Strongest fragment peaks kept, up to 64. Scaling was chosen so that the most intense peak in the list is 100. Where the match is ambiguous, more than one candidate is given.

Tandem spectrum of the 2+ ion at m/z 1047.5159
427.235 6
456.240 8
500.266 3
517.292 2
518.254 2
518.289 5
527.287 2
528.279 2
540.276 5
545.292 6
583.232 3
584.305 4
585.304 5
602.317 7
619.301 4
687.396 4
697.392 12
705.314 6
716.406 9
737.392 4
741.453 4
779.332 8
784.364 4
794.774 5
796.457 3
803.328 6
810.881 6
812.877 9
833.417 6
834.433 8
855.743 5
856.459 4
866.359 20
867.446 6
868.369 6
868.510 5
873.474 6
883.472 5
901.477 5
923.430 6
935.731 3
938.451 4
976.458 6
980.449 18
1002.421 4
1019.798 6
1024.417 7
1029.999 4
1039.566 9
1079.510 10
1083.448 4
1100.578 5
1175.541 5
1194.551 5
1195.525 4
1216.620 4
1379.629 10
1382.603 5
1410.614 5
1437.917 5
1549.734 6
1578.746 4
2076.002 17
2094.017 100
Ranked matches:
1) TTGTLAGLWDVLSC(+57.02)TNQEK [99%]
Mass error: +3.5 ppm
Residues whose order the peaks leave open: T1-T4, D10-L12, N16-K19
Fragment assignments: 518.254 [y4], 619.301 [y5], 779.332 [y6], 866.359 [y7], 1379.629 [y11], 1549.734 [y13], 810.881 [y14++], 867.446 [y15++], 545.292 [b6], 602.317 [b7], 901.477 [b9], 1175.541 [y10-H2O], 456.240 [b5-H2O], 527.287 [b6-H2O], 584.305 [b7-H2O], 697.392 [b8-H2O], 883.472 [b9-H2O], 2094.017 [p]

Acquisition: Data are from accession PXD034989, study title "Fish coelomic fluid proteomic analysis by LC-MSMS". Proteolysis was carried out with trypsin. Instrument used: timsTOF Pro.